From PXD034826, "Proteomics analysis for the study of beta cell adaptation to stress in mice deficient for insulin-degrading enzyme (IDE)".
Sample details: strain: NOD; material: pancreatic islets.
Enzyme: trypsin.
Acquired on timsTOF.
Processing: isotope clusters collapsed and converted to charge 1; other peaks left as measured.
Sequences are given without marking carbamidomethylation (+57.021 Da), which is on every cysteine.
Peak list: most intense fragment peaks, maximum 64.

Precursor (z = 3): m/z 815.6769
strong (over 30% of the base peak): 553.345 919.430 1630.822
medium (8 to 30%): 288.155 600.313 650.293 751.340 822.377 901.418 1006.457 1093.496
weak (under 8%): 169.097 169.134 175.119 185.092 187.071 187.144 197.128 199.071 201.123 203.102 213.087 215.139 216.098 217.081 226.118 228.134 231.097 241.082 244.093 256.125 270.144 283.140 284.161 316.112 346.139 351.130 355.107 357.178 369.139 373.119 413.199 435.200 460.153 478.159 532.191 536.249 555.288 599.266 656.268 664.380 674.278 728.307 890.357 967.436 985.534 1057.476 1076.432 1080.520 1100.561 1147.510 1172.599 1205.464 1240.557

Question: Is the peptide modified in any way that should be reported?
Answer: Nope.

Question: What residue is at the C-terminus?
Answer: K (lysine).

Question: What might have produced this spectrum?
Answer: ETCSPVSEGEEFSSPATNTCGAK, 99%

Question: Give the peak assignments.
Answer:
435.200 → y4
536.249 → y5
650.293 → y6
751.340 → y7
822.377 → y8
919.430 → y9
1006.457 → y10
1093.496 → y11
1240.557 → y12
231.097 → b2
478.159 → b4
674.278 → b6
890.357 → b8
1076.432 → b10
1205.464 → b11
201.123 → y2-NH3
901.418 → y9-H2O
213.087 → b2-H2O
373.119 → b3-H2O
460.153 → b4-H2O
656.268 → b6-H2O
203.102 → a2
169.097 → int. PA
169.134 → int. PV-CO
185.092 → int. SP
187.071 → int. EG
197.128 → int. PV
199.071 → int. SE-H2O
216.098 → int. TN
217.081 → int. SE
270.144 → int. PAT
284.161 → int. SPV
316.112 → int. EGE
357.178 → int. SPAT
599.266 → int. PVSEGE

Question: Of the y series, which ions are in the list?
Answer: y4, y5, y6, y7, y8, y9, y10, y11 and y12.